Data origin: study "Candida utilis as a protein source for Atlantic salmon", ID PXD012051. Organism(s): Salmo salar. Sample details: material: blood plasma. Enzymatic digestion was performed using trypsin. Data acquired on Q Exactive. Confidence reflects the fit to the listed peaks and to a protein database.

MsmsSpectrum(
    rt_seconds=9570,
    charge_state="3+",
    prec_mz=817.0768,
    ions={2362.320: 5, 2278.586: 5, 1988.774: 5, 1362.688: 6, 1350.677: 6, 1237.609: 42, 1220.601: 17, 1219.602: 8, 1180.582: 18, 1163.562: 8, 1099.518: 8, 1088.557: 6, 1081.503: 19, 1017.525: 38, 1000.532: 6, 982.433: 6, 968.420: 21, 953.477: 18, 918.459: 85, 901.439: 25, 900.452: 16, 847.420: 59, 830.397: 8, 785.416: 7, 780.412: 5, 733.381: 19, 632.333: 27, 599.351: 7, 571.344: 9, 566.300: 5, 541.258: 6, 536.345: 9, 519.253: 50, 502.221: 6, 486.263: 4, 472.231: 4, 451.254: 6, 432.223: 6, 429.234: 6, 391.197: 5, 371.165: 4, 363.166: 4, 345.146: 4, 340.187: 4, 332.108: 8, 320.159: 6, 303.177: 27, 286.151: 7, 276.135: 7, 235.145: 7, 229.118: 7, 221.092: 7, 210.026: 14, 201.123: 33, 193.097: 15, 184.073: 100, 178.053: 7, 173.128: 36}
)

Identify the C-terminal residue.
R, that is, arginine.

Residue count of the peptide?
21 residues in total.

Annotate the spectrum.
m/z 303.18: y2
m/z 432.22: y3
m/z 519.25: y4
m/z 632.33: y5
m/z 733.38: y6
m/z 847.42: y7
m/z 918.46: y8
m/z 1017.53: y9
m/z 1180.58: y10
m/z 1237.61: y11
m/z 1350.68: y12
m/z 1099.52: b9
m/z 286.15: y2-NH3
m/z 502.22: y4-NH3
m/z 830.40: y7-NH3
m/z 900.45: y8-H2O
m/z 901.44: y8-NH3
m/z 1163.56: y10-NH3
m/z 1219.60: y11-H2O
m/z 1220.60: y11-NH3
m/z 968.42: b8-H2O
m/z 1081.50: b9-H2O
m/z 173.13: internal LS-CO
m/z 193.10: internal GY-CO
m/z 201.12: internal LS
m/z 221.09: internal GY
m/z 276.14: internal FQ
m/z 320.16: internal GYV
m/z 363.17: internal SFQ
m/z 391.20: internal GYVA

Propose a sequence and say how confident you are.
{"VSFQEYMTLIGYVANTLSEQR": "99%"}

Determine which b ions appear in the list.
b9.

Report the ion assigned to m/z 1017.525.
The identity of the m/z 1017.525 peak is y9: the last 9 residues (VANTLSEQR), charge 1+.

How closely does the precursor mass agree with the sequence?
The computed m/z is 817.0738; the error is therefore +3.7 ppm.